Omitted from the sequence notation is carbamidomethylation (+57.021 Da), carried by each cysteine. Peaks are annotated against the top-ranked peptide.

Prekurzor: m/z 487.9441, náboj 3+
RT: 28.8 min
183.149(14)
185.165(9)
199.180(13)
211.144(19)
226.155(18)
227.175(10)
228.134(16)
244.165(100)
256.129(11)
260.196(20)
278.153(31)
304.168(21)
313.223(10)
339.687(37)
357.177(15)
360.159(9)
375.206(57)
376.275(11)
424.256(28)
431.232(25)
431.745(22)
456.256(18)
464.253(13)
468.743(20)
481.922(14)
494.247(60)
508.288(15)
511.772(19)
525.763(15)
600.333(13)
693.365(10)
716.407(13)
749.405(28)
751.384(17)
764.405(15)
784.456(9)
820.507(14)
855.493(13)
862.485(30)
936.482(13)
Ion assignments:
199.180 internal LI-CO
226.155 y2-H2O
227.175 internal LI
244.165 y2
304.168 b5²⁺
339.687 b6²⁺
357.177 internal IGAD
375.206 b7²⁺
431.745 b8²⁺
494.247 b4
508.288 b10-NH3²⁺
600.333 y6
749.405 b7
784.456 y8
855.493 y9
862.485 b8
Top hit: AREHIAALIGADPK
How sure: 0.90
Mods: none
Formula: C64H108N20O19
Monoisotopic mass: 1460.8100 Da
Intensity explained: 55%
Bonds covered: 6 of 13
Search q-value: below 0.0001
Measured neutral mass: 1460.810 Da

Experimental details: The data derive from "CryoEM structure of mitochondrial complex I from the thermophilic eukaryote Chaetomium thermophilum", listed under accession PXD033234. Organism: Thermochaetoides thermophila. Purified complex I reduced with TCEP, alkylated with IAA, digested on S-Trap, C18 desalted; nanoLC on 50 cm C18 column, 45 min gradient, Orbitrap Fusion Lumos data-dependent HCD. Experimental condition: material: purified mitochondrial complex I. Proteolysis was carried out with trypsin. The mass spectrometer used was Orbitrap Fusion Lumos, with HCD as the fragmentation method.